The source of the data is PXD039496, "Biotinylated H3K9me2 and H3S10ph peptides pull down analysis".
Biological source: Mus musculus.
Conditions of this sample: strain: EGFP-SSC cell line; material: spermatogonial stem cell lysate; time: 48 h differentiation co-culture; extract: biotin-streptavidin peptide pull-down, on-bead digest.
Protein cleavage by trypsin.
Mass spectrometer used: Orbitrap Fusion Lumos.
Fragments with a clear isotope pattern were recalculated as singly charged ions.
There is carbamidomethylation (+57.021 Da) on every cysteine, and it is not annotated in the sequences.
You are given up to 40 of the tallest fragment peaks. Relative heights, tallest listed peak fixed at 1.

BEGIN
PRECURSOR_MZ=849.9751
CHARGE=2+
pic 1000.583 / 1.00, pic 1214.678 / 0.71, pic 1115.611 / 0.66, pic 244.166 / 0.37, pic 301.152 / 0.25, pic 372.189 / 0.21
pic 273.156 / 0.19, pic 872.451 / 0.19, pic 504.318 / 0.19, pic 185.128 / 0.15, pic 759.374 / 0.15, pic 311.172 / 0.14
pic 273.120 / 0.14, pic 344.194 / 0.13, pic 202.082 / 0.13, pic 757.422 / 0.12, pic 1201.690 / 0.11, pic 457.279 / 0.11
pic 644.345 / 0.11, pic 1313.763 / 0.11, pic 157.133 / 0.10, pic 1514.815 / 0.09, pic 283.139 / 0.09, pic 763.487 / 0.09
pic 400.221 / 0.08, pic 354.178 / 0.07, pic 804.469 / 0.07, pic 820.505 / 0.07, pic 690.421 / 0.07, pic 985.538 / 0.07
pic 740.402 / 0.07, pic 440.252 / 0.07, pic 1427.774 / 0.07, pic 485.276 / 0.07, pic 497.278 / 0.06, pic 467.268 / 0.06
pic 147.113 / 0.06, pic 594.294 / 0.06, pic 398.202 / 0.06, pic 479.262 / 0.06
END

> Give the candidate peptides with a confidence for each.
* LASGGVVDPVNSVFLPK	very strong

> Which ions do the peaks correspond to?
- 147.11: y1
- 157.13: a2
- 185.13: b2
- 202.08: NS internal
- 244.17: y2
- 273.12: ASGG internal
- 283.14: VNS-H2O internal
- 301.15: VNS internal
- 311.17: b4-H2O
- 398.20: PVNS internal
- 400.22: VNSV internal
- 457.28: a6
- 485.28: b6
- 504.32: y4
- 644.35: PVNSVF internal
- 690.42: y6
- 804.47: y7
- 1000.58: y9
- 1115.61: y10
- 1214.68: y11
- 1514.82: y15

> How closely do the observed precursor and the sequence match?
Computed m/z 849.9749, giving +0.3 ppm error.

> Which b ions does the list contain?
b2 and b6.